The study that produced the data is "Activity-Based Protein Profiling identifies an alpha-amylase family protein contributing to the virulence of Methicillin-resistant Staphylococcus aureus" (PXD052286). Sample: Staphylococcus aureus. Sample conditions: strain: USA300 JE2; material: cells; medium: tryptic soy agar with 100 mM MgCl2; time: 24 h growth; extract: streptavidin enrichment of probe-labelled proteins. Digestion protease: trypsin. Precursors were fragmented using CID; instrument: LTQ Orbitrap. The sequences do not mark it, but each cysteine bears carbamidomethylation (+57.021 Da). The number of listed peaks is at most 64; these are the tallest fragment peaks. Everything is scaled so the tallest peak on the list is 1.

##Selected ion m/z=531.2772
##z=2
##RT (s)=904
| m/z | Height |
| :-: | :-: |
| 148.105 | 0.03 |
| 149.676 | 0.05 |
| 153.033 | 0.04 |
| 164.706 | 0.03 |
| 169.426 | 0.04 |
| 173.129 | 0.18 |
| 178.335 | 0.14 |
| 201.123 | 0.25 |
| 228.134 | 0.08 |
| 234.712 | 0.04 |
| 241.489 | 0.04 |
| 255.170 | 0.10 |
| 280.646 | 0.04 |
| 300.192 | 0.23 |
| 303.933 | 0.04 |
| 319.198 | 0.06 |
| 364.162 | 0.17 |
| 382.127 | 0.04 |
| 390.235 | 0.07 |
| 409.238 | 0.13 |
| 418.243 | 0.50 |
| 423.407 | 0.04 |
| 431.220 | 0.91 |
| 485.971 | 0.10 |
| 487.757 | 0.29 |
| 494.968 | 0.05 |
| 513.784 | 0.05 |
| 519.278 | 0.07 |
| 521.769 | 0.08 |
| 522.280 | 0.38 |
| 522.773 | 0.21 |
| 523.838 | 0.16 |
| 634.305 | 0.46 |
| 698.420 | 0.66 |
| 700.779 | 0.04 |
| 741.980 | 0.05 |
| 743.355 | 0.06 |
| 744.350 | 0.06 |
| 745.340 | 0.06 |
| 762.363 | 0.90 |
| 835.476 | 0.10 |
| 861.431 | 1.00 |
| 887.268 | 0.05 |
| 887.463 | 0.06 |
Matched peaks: 319.198 is y3, 390.235 is y4, 519.278 is y5, 634.305 is y6, 762.363 is y7, 861.431 is y8, 431.220 is y8²⁺, 487.757 is y9²⁺, 201.123 is b2, 300.192 is b3, 743.355 is b7, 744.350 is y7-H2O, 745.340 is y7-NH3, 173.129 is a2, 228.134 is internal VQ
Call: SLVQDEATAK
Reliability: secure
Mods: none; Theoretical neutral mass: 1060.5401 Da; Mass error: -0.2 ppm; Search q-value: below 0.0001; Source protein: ATP-dependent protease ATPase subunit HslU (hslU, P63796); Position in protein: 121-130; Species: Staphylococcus aureus; Precursor neutral mass: 1060.540 Da; Residues the ladder does not order: T8-K10